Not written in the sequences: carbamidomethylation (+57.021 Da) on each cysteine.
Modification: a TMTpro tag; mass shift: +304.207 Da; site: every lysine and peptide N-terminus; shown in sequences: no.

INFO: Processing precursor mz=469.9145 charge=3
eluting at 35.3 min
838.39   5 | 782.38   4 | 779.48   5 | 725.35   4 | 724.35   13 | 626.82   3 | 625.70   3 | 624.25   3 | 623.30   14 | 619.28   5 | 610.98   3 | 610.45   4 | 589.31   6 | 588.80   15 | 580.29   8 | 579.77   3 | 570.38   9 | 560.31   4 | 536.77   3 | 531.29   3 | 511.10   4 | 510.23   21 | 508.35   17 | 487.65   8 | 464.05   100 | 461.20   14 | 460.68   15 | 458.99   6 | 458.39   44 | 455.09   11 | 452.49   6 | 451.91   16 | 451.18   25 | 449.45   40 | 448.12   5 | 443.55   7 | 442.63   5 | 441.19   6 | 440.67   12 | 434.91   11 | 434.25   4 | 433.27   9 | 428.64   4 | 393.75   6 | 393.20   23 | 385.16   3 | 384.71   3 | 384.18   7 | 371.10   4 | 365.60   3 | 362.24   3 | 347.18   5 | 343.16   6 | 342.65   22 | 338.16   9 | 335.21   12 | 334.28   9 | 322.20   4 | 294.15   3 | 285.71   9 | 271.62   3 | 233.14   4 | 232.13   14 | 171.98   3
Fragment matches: y2 at 232.13, b2 2+ at 285.71, b3 2+ at 342.65, y3 at 347.18, b4 2+ at 393.20, b1 at 433.27, b5 2+ at 449.45, p-H2O 3+ at 464.05, y4 at 510.23, y4 13C at 511.10, b6 2+ at 531.29, b2 at 570.38, b7-NH3 2+ or b7-H2O 2+ at 580.29, b7 2+ at 588.80, y5 at 623.30, y5 13C at 624.25, y6 at 724.35, y6 13C at 725.35, y7 at 838.39
Top candidate: QHNTLYDGR [confident]
Elemental formula: C54[13C]7H95N17[15N]2O19; Error: -0.7 ppm; Intensity explained: 49%; Bond coverage: 7 of 8; Protein: glycerophosphodiester phosphodiesterase (KY5_1352c, A0A291Q3N0); Order not fixed by the main ion series: G8-R9

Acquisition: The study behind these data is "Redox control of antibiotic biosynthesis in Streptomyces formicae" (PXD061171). Species: Streptomyces formicae. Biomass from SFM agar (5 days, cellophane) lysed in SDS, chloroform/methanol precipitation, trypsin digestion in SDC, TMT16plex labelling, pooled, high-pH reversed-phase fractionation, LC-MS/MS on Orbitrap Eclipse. Sample conditions: material: whole-cell biomass; medium: SFM agar; time: 5 days growth. Protein cleavage by trypsin. Instrument: Orbitrap Eclipse; fragmentation: CID. The fragment scans are low resolution (about ±0.5 m/z).